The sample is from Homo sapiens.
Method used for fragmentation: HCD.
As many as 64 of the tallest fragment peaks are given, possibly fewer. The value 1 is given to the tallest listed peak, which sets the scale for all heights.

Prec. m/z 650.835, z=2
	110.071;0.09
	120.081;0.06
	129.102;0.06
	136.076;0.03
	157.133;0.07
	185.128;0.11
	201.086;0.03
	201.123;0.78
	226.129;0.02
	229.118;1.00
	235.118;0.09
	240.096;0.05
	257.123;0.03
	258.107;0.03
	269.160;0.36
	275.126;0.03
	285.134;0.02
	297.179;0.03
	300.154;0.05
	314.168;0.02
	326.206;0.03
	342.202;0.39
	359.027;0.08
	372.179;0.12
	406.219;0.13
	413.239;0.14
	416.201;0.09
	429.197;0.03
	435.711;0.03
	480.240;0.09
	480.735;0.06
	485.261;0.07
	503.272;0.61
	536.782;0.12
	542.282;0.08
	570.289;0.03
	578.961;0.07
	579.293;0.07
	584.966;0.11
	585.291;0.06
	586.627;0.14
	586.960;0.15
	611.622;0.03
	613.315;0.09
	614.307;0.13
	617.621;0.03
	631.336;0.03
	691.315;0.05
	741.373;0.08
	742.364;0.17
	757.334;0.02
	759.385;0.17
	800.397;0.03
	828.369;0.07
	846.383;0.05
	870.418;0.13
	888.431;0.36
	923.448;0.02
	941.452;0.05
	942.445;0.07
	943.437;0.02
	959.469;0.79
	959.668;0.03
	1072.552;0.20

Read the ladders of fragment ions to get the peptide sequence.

Since the precursor at m/z 650.835 has charge 2+, its neutral mass is 1299.655 Da.

y series, C-terminal end first, starting from the mass of water plus a proton (19.018):
y2 269.160: +250.142 = a gap consistent with H + L/I
y3 406.219: +137.059 = H
y4 503.272: +97.053 = P
y5 631.336: +128.064 = Q
y6 759.385: +128.049 = Q
y7 888.431: +129.046 = E
y8 959.469: +71.038 = A
y9 1072.552: +113.083 = L/I
How far from the last y ion to MH+? 228.11 = a gap consistent with D + L/I, or E + V, or M + P

b ions: N-terminus first, starting mass one proton (1.007):
b2 229.118: +228.111 = a gap consistent with D + L/I, or E + V, or M + P
b3 342.202: +113.084 = L/I
b4 413.239: +71.037 = A
b5 542.282: +129.043 = E

These singly charged ions give only part of the sequence: {228.111}LAEQQPH{250.142}. Any L could be I.

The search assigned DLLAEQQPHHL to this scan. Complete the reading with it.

228.111 = DL (calculated 228.111)
250.142 = HL (calculated 250.143)
Total: 1299.657 Da calculated, 1299.655 Da from the precursor.

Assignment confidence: 99%
What each peak is: 229.118 = b(2), 959.469 = y(8), 201.123 = a(2), 503.272 = y(4), 342.202 = b(3), 888.431 = y(7), 269.160 = y(2), 1072.552 = y(9), 759.385 = y(6), 742.364 = y(6)-NH3, 413.239 = b(4), 406.219 = y(3), 614.307 = y(5)-NH3, 870.418 = y(7)-H2O, 372.179 = int(PHH), 536.782 = y(9)²⁺, 185.128 = int(LA), 480.240 = y(8)²⁺, 110.071 = immonium H, 235.118 = int(PH), 542.282 = b(5), 942.445 = y(8)-NH3, 485.261 = y(4)-H2O, 157.133 = int(LA-CO), 585.291 = b(10)²⁺, 240.096 = int(EQ-H2O), 941.452 = y(8)-H2O, 201.086 = int(AE), 257.123 = int(QQ), 275.126 = int(HH), 435.711 = y(7)-H2O²⁺, 258.107 = int(EQ), 631.336 = y(5), 314.168 = int(LAE)